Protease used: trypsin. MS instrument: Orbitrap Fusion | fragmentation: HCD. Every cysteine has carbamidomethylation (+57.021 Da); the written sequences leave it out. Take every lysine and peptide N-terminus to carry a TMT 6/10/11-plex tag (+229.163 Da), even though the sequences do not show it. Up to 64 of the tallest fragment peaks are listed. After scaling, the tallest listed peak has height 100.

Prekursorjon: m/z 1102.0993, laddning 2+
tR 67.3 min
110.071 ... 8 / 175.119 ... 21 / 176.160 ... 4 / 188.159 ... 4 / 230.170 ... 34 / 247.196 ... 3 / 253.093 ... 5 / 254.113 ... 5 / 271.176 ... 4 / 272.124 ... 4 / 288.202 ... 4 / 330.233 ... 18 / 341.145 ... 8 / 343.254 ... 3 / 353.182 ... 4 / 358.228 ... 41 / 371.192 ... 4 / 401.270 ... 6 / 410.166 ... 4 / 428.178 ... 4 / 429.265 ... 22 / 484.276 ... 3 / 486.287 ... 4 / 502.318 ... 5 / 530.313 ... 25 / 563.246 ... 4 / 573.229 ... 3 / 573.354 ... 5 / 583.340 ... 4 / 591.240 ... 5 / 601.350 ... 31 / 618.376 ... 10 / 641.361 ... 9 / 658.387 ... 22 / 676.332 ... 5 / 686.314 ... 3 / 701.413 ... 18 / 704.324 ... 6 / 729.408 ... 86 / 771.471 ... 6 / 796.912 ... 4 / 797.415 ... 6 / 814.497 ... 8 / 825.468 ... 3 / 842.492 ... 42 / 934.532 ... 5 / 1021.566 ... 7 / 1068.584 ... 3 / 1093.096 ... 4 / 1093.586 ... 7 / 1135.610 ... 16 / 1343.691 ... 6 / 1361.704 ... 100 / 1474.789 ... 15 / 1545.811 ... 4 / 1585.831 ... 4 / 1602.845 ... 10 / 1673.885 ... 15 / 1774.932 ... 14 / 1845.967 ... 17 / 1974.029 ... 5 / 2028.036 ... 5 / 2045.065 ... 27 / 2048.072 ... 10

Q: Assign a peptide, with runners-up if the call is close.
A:
* QATAQIPENSYLPSSVLR - 99%

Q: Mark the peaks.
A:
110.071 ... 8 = unassigned / 175.119 ... 21 = y(1) / 176.160 ... 4 = unassigned / 188.159 ... 4 = unassigned / 230.170 ... 34 = cleaved tag / 247.196 ... 3 = unassigned / 253.093 ... 5 = unassigned / 254.113 ... 5 = int(PSS-H2O) / 271.176 ... 4 = y(2)-NH3 / 272.124 ... 4 = int(PSS) / 288.202 ... 4 = y(2) / 330.233 ... 18 = a(1) / 341.145 ... 8 = int(PEN) / 343.254 ... 3 = unassigned / 353.182 ... 4 = unassigned / 358.228 ... 41 = b(1) / 371.192 ... 4 = int(PSSV) / 401.270 ... 6 = a(2) / 410.166 ... 4 = unassigned / 428.178 ... 4 = int(PENS) / 429.265 ... 22 = b(2) / 484.276 ... 3 = int(PSSVL) / 486.287 ... 4 = unassigned / 502.318 ... 5 = a(3) / 530.313 ... 25 = b(3) / 563.246 ... 4 = unassigned / 573.229 ... 3 = unassigned / 573.354 ... 5 = a(4) / 583.340 ... 4 = b(4)-H2O / 591.240 ... 5 = int(PENSY) / 601.350 ... 31 = b(4) / 618.376 ... 10 = unassigned / 641.361 ... 9 = y(6)-NH3 / 658.387 ... 22 = y(6) / 676.332 ... 5 = unassigned / 686.314 ... 3 = unassigned / 701.413 ... 18 = a(5) / 704.324 ... 6 = int(PENSYL) / 729.408 ... 86 = b(5) / 771.471 ... 6 = y(7) / 796.912 ... 4 = unassigned / 797.415 ... 6 = unassigned / 814.497 ... 8 = a(6) / 825.468 ... 3 = b(6)-NH3 / 842.492 ... 42 = b(6) / 934.532 ... 5 = y(8) / 1021.566 ... 7 = y(9) / 1068.584 ... 3 = b(8) / 1093.096 ... 4 = precursor-H2O++ / 1093.586 ... 7 = precursor-NH3++ / 1135.610 ... 16 = y(10) / 1343.691 ... 6 = y(12)-H2O / 1361.704 ... 100 = y(12) / 1474.789 ... 15 = y(13) / 1545.811 ... 4 = b(12) / 1585.831 ... 4 = y(14)-NH3 / 1602.845 ... 10 = y(14) / 1673.885 ... 15 = y(15) / 1774.932 ... 14 = y(16) / 1845.967 ... 17 = y(17) / 1974.029 ... 5 = unassigned / 2028.036 ... 5 = unassigned / 2045.065 ... 27 = unassigned / 2048.072 ... 10 = unassigned

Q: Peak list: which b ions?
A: b1, b2, b3, b4, b5, b6, b8 and b12.

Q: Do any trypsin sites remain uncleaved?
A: None present.

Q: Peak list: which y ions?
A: y1, y2, y6, y7, y8, y9, y10, y12, y13, y14, y15, y16 and y17.